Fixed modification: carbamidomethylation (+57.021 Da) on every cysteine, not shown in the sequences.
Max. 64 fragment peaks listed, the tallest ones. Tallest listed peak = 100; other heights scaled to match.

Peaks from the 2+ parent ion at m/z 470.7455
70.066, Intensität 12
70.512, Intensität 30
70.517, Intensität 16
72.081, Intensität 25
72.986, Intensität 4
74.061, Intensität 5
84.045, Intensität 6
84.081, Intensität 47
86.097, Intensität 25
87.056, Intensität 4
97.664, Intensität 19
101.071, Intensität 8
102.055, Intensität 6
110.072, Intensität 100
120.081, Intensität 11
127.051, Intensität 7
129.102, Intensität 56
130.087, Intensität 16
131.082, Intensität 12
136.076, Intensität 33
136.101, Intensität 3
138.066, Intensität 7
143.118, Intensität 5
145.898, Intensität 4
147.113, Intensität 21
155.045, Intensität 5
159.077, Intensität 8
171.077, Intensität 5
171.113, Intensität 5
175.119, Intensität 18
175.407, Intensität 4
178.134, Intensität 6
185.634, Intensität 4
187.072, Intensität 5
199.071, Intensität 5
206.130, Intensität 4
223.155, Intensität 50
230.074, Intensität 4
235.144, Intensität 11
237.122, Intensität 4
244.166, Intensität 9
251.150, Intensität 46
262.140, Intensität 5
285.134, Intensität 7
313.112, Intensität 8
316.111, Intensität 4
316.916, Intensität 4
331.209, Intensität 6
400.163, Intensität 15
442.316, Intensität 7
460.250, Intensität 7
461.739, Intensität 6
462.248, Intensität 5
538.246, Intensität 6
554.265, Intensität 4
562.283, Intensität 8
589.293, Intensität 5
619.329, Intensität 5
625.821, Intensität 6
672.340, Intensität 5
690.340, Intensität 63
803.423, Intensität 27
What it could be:
1) HLTEQ[Deamidated]GVR: 99%
PTMs: deamidation on Q5; Formula: C39H65N13O14; Theoretical neutral mass: 939.4774 Da; Mass error: -1.0 ppm; Bonds covered: 6 of 7; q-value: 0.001; Measured neutral mass: 939.476 Da; Residues the ladder does not order: G6-V7
Matched peaks:
110.072: H immonium
690.340: y6+
223.155: a2+
251.150: b2+
803.423: y7+
86.097: L/I immonium
72.081: V immonium
175.119: y1+
159.077: internal-Q[Deamidated]G-CO
460.250: y4+
331.209: y3+
84.045: E-H2O immonium
461.739: precursor-H2O++
102.055: E immonium
589.293: y5+
74.061: T immonium
187.072: internal-Q[Deamidated]G
316.111: internal-EQ[Deamidated]G

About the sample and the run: For digestion, trypsin was used. Peptides were fragmented with HCD and the spectra were recorded on Q Exactive Plus.